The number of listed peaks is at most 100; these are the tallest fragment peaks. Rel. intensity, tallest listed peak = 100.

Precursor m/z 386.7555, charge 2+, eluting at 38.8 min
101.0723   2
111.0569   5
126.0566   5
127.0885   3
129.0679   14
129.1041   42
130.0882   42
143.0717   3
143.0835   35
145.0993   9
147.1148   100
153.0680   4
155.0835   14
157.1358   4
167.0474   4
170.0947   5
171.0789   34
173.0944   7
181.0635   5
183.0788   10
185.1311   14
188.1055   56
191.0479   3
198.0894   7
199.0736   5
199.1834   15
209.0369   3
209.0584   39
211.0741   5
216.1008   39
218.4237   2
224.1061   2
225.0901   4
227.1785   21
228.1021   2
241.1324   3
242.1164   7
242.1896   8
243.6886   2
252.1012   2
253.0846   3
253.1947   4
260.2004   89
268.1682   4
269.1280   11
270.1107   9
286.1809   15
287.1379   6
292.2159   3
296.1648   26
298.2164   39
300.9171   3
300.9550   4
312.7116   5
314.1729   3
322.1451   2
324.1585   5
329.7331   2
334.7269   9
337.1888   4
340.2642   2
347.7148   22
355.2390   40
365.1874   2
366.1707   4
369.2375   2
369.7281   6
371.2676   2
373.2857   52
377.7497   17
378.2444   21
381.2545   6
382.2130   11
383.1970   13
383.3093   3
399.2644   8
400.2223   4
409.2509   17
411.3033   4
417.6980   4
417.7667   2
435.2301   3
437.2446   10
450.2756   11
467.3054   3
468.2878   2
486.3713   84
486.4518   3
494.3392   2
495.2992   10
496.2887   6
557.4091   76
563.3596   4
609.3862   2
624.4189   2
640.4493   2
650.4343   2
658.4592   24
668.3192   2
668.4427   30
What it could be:
- NTALIIK: 0.99
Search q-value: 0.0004
Protein: Large ribosomal subunit protein uL10 (rplJ, A0AAW9JVB0)
Neutral mass: 771.496 Da
Order not shown by the fragments: none
Fragment annotation:
y1-H2O	129.1041
y1-NH3	130.0882
internal TA-CO	145.0993
y1	147.1148
internal TA-H2O	155.0835
internal AL-CO	157.1358
internal TA	173.0944
internal AL	185.1311
a2	188.1055
b2-H2O	198.0894
b2-NH3	199.0736
internal LI-CO	199.1834
b2	216.1008
internal LI	227.1785
y2-H2O	242.1896
y4 2+	243.6886
y2	260.2004
internal TAL-H2O	268.1682
b3-H2O	269.1280
b3-NH3	270.1107
internal TAL	286.1809
b3	287.1379
internal ALI	298.2164
y6 2+	329.7331
internal LII	340.2642
y3	373.2857
prec-H2O 2+	377.7497
prec-NH3 2+	378.2444
b4-H2O	382.2130
b4-NH3	383.1970
internal TALI	399.2644
b4	400.2223
internal ALII	411.3033
y4	486.3713
b5-H2O	495.2992
y5	557.4091
y6-H2O	640.4493
y6	658.4592

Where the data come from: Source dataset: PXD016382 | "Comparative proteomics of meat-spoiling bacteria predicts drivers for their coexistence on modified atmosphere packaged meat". Recorded for this sample: material: bacterial cells; medium: meat simulation medium; time: exponential growth phase. Digest: trypsin. Tandem mass spectra were obtained on Q Exactive HF-X by means of HCD fragmentation.